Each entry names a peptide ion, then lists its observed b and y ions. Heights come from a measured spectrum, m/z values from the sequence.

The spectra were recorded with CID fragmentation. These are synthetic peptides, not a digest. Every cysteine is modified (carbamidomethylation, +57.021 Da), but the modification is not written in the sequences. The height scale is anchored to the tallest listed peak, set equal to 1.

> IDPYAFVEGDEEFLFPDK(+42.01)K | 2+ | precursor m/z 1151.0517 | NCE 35
432.245   0.03 y3
529.298   1.00 y4
560.271   0.07 b5
676.366   0.58 y5
707.340   0.12 b6
789.451   0.16 y6
806.408   0.17 b7
906.938   0.01 y15++
935.451   0.21 b8
936.519   0.22 y7
992.472   0.05 b9
1036.996   0.62 y17++
1065.562   0.07 y8
1094.510   0.03 y18++
1107.499   0.18 b10
1194.604   0.09 y9
1236.542   0.02 b11
1309.631   0.04 y10
1365.584   0.07 b12
1366.652   0.34 y11
1495.695   0.23 y12
1512.653   0.13 b13
1594.764   0.13 y13
1625.737   0.40 b14
1741.832   0.09 y14
1772.805   0.61 b15
1812.869   0.02 y15

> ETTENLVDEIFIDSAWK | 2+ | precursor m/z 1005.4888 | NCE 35
333.192   0.05 y2
404.229   0.04 y3
461.188   0.02 b4
491.261   0.15 y4
575.231   0.03 b5
606.288   0.44 y5
688.315   0.11 b6
719.372   0.33 y6
775.398   0.01 y13++
787.383   0.12 b7
839.920   0.03 y14++
866.441   0.89 y7
890.444   0.07 y15++
902.410   0.09 b8
940.967   0.02 y16++
979.525   0.27 y8
1031.453   0.07 b9
1108.567   0.22 y9
1144.537   0.20 b10
1223.594   1.00 y10
1291.605   0.09 b11
1322.663   0.59 y11
1404.689   0.12 b12
1435.747   0.11 y12
1519.716   0.06 b13
1549.790   0.11 y13
1606.748   0.03 b14
1677.785   0.02 b15
1678.832   0.03 y14
1863.865   0.02 b16

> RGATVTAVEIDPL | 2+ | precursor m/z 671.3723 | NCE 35
229.155   0.39 y2
329.188   0.02 b7++
344.182   0.23 y3
386.215   0.01 b4
443.243   0.22 b9++
457.266   0.06 y4
485.283   0.06 b5
499.785   0.06 b10++
557.299   0.11 b11++
586.308   0.25 y5
605.825   0.37 b12++
657.368   0.08 b7
685.377   0.04 y6
756.436   0.45 b8
857.461   0.04 y8
885.479   0.17 b9
998.563   0.51 b10
1113.590   1.00 b11

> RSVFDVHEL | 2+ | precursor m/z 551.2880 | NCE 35
249.140   0.02 y4++
261.145   0.02 y2
398.203   0.11 y3
421.219   0.55 b7++
485.741   1.00 b8++
490.277   0.02 b4
497.272   0.43 y4
605.304   0.80 b5
704.373   0.40 b6
841.432   0.17 b7

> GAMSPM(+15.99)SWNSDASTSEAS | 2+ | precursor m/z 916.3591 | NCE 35
306.130   0.02 y3
347.138   0.30 b4
393.162   0.05 y4
444.191   0.02 b5
494.209   0.08 y5
581.241   0.18 y6
591.227   0.21 b6
652.278   0.13 y7
678.259   0.12 b7
767.305   0.12 y8
854.337   0.72 y9
864.338   1.00 b8
968.380   0.33 y10
978.381   0.23 b9
1065.413   0.23 b10
1154.460   0.08 y11
1180.440   0.27 b11
1241.492   0.13 y12
1251.477   0.62 b12
1338.509   0.26 b13
1388.527   0.01 y13
1439.557   0.31 b14
1485.580   0.55 y14
1526.589   0.08 b15
1655.631   0.06 b16

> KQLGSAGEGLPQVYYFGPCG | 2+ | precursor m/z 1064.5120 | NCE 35
333.123   0.10 y3
390.144   0.15 y4
514.298   0.01 b5
537.213   0.20 y5
585.336   0.03 b6
642.357   0.02 b7
700.276   0.23 y6
771.400   0.09 b8
828.421   0.04 b9
863.339   0.21 y7
869.944   0.02 b16++
898.454   0.01 b17++
941.505   1.00 b10
946.981   0.01 b18++
962.408   0.05 y8
1026.996   0.08 b19++
1038.558   0.02 b11
1166.616   0.09 b12
1187.519   0.98 y10
1265.685   0.39 b13
1300.603   0.04 y11
1357.625   0.09 y12
1428.748   0.40 b14
1486.667   0.02 y13
1543.689   0.06 y14
1591.812   0.29 b15
1614.726   0.02 y15
1738.880   0.37 b16
1758.779   0.02 y17
1795.901   0.17 b17
1871.863   0.01 y18

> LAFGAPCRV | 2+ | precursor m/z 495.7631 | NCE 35
185.128   0.09 b2
266.139   0.02 y4++
274.187   0.02 y2
301.658   0.03 y5++
332.197   0.07 b3
389.218   0.05 b4
403.703   1.00 y7++
434.218   0.01 y3
437.224   0.10 b8++
439.221   0.02 y8++
460.255   0.49 b5
531.271   0.90 y4
602.308   0.13 y5
659.329   0.35 y6
717.339   0.01 b7
806.398   0.28 y7
877.435   0.03 y8

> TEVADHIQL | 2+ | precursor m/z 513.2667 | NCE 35
231.098   0.45 b2
260.160   0.08 y2
330.166   0.13 b3
373.245   0.04 y3
383.690   0.05 b7++
398.222   0.11 y7++
401.203   0.04 b4
447.719   1.00 b8++
462.743   0.02 y8++
625.330   0.09 y5
653.289   0.03 b6
696.367   0.34 y6
766.373   0.23 b7
795.436   0.71 y7
894.432   0.19 b8